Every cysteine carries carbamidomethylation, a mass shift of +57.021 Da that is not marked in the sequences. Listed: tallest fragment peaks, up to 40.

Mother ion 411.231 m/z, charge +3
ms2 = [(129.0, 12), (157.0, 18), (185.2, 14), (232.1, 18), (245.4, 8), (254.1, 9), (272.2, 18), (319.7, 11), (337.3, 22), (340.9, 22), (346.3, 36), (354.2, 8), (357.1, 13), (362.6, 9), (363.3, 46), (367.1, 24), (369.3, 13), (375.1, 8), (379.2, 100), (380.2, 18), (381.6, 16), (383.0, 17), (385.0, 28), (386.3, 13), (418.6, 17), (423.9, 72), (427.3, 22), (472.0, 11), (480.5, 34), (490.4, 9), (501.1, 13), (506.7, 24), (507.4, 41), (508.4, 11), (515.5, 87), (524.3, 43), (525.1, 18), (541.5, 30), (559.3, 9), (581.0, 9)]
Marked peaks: b2 = 185.2, y2 = 232.1, b6++ = 319.7, y6++ = 346.3, b7++ = 363.3, y3 = 379.2, y3 13C = 380.2, b8++ = 427.3, b9++ = 501.1, y4 = 507.4, y4 13C = 508.4, y9++ = 524.3, b5 = 541.5, y10++ = 581.0
What it could be: {"ALKVEPSQFGR": "near certain, 99%"}
Modified residues: none | Chemical formula: C55H90N16O16 | Share of listed intensity explained: 43% | Backbone bonds with an ion: 7 of 10 | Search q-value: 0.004 | From protein: Vitelline membrane outer layer protein 1 (VMO1, P41366) | Measured neutral mass: 1230.671 Da | Order not fixed by the main ion series: K3-E5, G10-R11

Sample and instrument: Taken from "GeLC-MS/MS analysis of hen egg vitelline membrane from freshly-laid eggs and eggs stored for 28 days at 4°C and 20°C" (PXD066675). In terms of species, the sample is from Gallus gallus. The study asks how the proteome of the hen egg vitelline membrane changes during 28 days of egg storage at 4 °C and at 20 °C. Membranes from freshly laid eggs and from stored eggs were pooled (six pools of four eggs per condition) and analysed by label-free GeLC-MS/MS in technical triplicate. Experimental condition: strain: Lohmann Tradition laying hens; material: egg vitelline membrane; time: 0 days (freshly laid); treatment: none (freshly laid). The protease here was trypsin. Data were collected on LTQ Orbitrap Velos. Expect fragment mass errors of up to 0.5 m/z.